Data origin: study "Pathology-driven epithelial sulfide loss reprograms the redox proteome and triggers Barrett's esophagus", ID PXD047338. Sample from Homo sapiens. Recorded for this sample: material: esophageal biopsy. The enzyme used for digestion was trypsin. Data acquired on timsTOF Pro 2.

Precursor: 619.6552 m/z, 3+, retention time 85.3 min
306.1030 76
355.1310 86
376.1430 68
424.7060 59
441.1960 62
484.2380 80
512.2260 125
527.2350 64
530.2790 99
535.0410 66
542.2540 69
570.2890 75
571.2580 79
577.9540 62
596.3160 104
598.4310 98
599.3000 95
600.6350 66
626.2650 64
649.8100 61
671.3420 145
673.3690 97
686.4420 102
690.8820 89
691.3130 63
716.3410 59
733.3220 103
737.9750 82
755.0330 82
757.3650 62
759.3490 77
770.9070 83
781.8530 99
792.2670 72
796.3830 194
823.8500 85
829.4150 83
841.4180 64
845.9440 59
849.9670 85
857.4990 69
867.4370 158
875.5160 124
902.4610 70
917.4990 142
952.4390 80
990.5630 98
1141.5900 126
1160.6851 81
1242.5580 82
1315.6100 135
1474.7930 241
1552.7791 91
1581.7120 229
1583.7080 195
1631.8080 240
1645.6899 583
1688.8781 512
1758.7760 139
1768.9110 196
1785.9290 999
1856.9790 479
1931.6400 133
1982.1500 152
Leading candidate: no peptide assigned
Observed mass: 1855.944 Da